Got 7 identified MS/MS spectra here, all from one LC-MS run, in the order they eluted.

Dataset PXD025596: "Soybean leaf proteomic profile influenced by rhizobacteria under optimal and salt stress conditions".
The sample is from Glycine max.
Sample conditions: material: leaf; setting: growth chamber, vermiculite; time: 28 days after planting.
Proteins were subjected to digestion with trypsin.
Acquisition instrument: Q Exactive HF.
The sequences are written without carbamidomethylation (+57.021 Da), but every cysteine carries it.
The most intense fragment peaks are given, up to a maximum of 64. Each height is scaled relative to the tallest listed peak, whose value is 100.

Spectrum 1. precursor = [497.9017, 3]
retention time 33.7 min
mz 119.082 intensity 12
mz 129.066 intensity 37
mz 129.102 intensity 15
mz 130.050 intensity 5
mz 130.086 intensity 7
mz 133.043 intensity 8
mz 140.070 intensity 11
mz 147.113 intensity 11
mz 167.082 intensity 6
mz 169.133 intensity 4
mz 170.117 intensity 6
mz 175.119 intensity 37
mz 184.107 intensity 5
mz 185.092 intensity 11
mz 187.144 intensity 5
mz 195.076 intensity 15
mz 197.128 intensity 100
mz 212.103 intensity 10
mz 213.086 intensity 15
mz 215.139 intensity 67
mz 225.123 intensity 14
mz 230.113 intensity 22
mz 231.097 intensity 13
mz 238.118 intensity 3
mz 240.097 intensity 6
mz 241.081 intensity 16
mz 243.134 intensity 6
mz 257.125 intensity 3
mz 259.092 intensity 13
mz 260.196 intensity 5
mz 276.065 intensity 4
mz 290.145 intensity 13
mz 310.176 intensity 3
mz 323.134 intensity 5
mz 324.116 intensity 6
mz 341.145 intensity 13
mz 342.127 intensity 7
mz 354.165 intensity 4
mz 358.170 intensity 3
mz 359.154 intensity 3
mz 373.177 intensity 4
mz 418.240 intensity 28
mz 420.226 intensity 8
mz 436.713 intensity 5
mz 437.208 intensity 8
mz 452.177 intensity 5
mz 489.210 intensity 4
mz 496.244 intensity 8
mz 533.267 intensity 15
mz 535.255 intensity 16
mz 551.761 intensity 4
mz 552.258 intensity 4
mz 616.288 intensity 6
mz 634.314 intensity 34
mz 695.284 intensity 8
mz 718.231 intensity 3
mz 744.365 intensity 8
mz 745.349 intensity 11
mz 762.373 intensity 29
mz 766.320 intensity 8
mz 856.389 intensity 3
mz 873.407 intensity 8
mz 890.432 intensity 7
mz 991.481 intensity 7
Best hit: EIEETQQTDKDR (prob. 0.99)
Precursor mass error: -1.1 ppm
Peak identities: 175.12 [y1+], 290.15 [y2+], 418.24 [y3+], 533.27 [y4+], 634.31 [y5+], 762.37 [y6+], 890.43 [y7+], 991.48 [y8+], 496.24 [y8++], 243.13 [b2+], 744.37 [y6-H2O+], 745.35 [y6-NH3+], 373.18 [y6-NH3++], 873.41 [y7-NH3+], 436.71 [y7-H2O++], 437.21 [y7-NH3++], 551.76 [y9-H2O++], 225.12 [b2-H2O+], 354.17 [b3-H2O+], 215.14 [a2+], 212.10 [int. TQ-H2O], 213.09 [int. ET-H2O], 230.11 [int. TQ], 231.10 [int. ET], 241.08 [int. EE-H2O], 257.13 [int. QQ], 259.09 [int. EE], 341.15 [int. ETQ-H2O], 358.17 [int. TQQ], 359.15 [int. ETQ], 552.26 [y9-H2O++ M+1]

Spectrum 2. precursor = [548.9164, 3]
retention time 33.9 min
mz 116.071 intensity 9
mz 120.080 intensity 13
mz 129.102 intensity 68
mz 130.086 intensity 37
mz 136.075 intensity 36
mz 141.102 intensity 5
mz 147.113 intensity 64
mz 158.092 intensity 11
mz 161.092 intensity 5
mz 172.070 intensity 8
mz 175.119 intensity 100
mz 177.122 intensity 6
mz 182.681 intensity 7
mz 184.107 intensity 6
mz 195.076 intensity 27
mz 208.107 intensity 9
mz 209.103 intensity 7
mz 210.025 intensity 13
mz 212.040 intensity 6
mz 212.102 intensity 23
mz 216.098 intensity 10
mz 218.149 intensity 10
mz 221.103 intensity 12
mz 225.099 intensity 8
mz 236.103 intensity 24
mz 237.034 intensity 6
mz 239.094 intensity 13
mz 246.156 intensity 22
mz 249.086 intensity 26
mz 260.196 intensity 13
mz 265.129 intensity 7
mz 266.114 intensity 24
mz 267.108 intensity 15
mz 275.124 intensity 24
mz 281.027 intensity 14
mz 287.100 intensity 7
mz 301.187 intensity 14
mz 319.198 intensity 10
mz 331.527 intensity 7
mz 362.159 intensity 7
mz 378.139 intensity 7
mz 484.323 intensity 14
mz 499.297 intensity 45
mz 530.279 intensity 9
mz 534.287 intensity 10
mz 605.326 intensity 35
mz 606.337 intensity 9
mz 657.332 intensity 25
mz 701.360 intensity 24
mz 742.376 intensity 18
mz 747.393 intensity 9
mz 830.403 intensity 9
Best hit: NPAGNDGNYHASQTAK (prob. 0.90)
Precursor mass error: -0.9 ppm
Peak identities: 147.11 [y1+], 218.15 [y2+], 319.20 [y3+], 534.29 [y5+], 605.33 [y6+], 742.38 [y7+], 212.10 [b2+], 129.10 [y1-H2O+], 130.09 [y1-NH3+], 301.19 [y3-H2O+], 195.08 [b2-NH3+], 265.13 [b3-H2O+], 266.11 [b3-NH3+], 184.11 [a2+], 287.10 [int. GND], 136.08 [imm. Y]

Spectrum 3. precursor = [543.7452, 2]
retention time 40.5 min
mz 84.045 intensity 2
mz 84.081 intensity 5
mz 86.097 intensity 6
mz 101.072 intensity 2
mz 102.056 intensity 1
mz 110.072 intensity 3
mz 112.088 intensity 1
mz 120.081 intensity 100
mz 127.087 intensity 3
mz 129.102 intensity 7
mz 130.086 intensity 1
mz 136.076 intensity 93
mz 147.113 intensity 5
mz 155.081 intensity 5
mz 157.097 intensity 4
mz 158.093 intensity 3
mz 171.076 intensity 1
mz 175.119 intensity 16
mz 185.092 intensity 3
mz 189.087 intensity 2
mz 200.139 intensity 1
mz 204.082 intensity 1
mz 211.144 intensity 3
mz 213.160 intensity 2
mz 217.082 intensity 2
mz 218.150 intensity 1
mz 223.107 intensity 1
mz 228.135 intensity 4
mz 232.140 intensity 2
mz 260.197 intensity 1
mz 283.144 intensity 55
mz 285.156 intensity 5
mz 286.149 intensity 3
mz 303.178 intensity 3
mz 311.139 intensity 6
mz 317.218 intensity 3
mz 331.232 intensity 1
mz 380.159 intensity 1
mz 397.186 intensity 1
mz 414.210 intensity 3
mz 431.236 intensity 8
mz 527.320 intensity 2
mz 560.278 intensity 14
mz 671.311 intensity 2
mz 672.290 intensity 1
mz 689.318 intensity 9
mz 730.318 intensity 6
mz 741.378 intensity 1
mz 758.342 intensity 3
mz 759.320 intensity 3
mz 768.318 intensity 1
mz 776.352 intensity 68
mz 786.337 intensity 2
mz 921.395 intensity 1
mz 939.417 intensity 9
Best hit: FYSEEQQR (prob. 0.99)
Precursor mass error: -1.8 ppm
Peak identities: 175.12 [y1+], 303.18 [y2+], 431.24 [y3+], 560.28 [y4+], 689.32 [y5+], 776.35 [y6+], 939.42 [y7+], 311.14 [b2+], 158.09 [y1-NH3+], 286.15 [y2-NH3+], 414.21 [y3-NH3+], 671.31 [y5-H2O+], 672.29 [y5-NH3+], 758.34 [y6-H2O+], 759.32 [y6-NH3+], 380.16 [b3-H2O+], 283.14 [a2+], 189.09 [int. SE-CO], 217.08 [int. SE], 84.05 [imm. E-H2O], 101.07 [imm. Q], 102.06 [imm. E], 112.09 [imm. R-NH3], 120.08 [imm. F], 136.08 [imm. Y]

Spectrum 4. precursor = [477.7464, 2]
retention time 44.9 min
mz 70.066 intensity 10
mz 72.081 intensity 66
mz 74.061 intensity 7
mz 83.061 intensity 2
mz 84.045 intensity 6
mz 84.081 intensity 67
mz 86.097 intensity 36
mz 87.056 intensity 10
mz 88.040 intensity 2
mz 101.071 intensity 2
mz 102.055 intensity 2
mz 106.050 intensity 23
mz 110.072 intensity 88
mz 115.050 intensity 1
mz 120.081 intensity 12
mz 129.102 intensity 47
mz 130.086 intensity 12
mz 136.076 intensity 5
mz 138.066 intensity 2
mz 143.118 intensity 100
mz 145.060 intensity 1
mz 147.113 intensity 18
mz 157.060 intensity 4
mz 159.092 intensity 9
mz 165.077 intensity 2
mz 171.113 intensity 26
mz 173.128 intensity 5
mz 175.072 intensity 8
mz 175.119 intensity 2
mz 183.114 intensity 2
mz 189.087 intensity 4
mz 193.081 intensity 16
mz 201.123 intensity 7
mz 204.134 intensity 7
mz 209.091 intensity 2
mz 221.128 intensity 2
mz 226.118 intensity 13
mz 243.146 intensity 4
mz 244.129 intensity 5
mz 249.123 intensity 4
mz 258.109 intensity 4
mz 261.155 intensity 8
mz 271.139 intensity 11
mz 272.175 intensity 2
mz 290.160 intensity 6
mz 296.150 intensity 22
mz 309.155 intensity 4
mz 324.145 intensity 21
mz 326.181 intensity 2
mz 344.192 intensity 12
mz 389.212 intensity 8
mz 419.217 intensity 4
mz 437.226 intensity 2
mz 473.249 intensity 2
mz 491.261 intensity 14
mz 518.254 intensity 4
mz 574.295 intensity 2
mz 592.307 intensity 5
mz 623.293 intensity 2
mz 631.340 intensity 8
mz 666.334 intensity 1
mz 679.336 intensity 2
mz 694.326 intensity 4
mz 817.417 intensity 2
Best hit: HWLEGANK (prob. 0.90)
Precursor mass error: +6.6 ppm
Peak identities: 147.11 [y1+], 261.16 [y2+], 389.21 [y4+], 518.25 [y5+], 631.34 [y6+], 817.42 [y7+], 324.15 [b2+], 437.23 [b3+], 623.29 [b5+], 694.33 [b6+], 129.10 [y1-H2O+], 130.09 [y1-NH3+], 243.15 [y2-H2O+], 244.13 [y2-NH3+], 419.22 [b3-H2O+], 296.15 [a2+], 666.33 [a6+], 258.11 [int. EGA], 84.05 [imm. E-H2O], 84.08 [imm. K-NH3], 86.10 [imm. L/I], 87.06 [imm. N], 102.06 [imm. E], 110.07 [imm. H], 159.09 [imm. W]

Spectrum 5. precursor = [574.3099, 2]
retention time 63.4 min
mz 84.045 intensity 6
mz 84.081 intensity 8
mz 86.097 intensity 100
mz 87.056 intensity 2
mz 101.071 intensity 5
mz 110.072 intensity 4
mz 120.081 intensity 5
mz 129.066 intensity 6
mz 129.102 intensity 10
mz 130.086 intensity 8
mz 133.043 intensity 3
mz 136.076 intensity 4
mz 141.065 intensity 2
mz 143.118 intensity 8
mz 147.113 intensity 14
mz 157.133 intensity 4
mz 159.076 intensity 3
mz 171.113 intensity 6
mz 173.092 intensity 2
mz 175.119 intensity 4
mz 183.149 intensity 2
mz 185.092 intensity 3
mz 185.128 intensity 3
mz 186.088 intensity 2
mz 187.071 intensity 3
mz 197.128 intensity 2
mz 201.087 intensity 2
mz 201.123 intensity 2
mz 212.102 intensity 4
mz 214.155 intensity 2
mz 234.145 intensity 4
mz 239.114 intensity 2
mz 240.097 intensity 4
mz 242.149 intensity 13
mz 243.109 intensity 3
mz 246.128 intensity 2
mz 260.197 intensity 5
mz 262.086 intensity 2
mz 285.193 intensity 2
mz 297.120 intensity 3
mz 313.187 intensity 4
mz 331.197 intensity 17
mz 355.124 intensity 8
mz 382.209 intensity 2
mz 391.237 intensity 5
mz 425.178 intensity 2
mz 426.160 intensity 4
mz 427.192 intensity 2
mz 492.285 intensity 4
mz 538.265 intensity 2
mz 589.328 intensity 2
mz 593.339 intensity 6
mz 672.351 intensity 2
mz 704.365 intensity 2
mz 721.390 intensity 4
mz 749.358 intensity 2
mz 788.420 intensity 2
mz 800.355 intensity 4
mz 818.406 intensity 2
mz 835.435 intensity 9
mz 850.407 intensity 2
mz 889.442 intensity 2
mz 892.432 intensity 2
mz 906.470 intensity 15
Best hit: AGIANQTTMLK (prob. 0.99)
Precursor mass error: -1.3 ppm
Peak identities: 147.11 [y1+], 260.20 [y2+], 391.24 [y3+], 492.29 [y4+], 721.39 [y6+], 835.44 [y7+], 906.47 [y8+], 129.07 [b2+], 242.15 [b3+], 313.19 [b4+], 129.10 [y1-H2O+], 130.09 [y1-NH3+], 704.37 [y6-NH3+], 818.41 [y7-NH3+], 889.44 [y8-NH3+], 538.27 [b6-NH3+], 101.07 [a2+], 214.16 [a3+], 285.19 [a4+], 143.12 [int. GI-CO], 157.13 [int. IA-CO], 171.11 [int. GI], 185.13 [int. IA], 186.09 [int. AN], 243.11 [int. NQ], 84.05 [imm. Q-NH3], 84.08 [imm. K-NH3], 86.10 [imm. L/I], 87.06 [imm. N]

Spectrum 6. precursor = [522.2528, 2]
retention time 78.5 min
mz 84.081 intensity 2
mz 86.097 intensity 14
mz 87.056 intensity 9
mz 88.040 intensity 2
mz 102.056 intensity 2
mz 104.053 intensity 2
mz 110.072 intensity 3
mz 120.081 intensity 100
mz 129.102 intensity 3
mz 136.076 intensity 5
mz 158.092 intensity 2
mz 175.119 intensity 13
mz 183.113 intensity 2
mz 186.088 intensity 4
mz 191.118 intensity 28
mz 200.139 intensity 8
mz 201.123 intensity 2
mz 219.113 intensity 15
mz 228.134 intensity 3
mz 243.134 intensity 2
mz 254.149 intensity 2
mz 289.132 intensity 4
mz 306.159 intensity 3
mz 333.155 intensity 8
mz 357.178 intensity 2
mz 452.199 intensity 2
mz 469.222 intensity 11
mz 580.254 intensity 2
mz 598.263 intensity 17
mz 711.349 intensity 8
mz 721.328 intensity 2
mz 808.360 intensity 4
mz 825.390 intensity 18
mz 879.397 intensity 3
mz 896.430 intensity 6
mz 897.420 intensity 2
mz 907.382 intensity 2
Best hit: FANIEYMR (prob. 0.99)
Precursor mass error: +0.4 ppm
Peak identities: 175.12 [y1+], 306.16 [y2+], 469.22 [y3+], 598.26 [y4+], 711.35 [y5+], 825.39 [y6+], 896.43 [y7+], 219.11 [b2+], 333.16 [b3+], 158.09 [y1-NH3+], 289.13 [y2-NH3+], 452.20 [y3-NH3+], 580.25 [y4-H2O+], 808.36 [y6-NH3+], 879.40 [y7-NH3+], 191.12 [a2+], 186.09 [int. AN], 200.14 [int. NI-CO], 228.13 [int. NI], 243.13 [int. IE], 357.18 [int. NIE], 86.10 [imm. L/I], 87.06 [imm. N], 102.06 [imm. E], 104.05 [imm. M], 120.08 [imm. F], 136.08 [imm. Y]

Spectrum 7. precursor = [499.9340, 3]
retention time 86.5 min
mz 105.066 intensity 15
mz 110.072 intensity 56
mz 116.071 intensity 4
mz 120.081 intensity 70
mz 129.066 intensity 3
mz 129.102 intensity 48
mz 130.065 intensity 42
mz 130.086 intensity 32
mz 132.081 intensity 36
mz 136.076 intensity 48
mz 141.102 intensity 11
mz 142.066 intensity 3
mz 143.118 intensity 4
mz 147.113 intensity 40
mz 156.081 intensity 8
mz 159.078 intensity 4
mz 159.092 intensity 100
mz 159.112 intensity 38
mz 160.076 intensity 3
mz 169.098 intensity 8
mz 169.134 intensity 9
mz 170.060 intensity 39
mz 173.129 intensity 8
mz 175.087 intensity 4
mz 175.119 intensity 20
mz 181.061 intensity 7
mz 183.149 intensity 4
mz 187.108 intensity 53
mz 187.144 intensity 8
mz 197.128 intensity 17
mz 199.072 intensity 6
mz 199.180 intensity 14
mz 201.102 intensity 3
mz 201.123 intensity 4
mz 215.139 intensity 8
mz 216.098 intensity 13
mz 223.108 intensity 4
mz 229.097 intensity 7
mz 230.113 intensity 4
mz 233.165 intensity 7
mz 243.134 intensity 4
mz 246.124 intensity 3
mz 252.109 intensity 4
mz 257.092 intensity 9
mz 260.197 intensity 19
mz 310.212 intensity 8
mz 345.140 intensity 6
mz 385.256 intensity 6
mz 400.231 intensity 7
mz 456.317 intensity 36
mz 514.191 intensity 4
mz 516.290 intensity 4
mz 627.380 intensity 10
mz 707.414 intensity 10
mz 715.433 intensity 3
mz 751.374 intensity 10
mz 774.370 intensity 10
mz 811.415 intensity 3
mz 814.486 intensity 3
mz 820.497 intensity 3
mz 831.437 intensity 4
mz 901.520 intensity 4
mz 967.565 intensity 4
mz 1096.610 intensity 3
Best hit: WSQEFINHPVIK (prob. 0.99)
Precursor mass error: +1.7 ppm
Peak identities: 147.11 [y1+], 260.20 [y2+], 456.32 [y4+], 707.41 [y6+], 820.50 [y7+], 967.57 [y8+], 1096.61 [y9+], 129.10 [y1-H2O+], 130.09 [y1-NH3+], 514.19 [b4-NH3+], 246.12 [a2+], 310.21 [int. PVI], 345.14 [int. SQE], 110.07 [imm. H], 120.08 [imm. F], 159.09 [imm. W]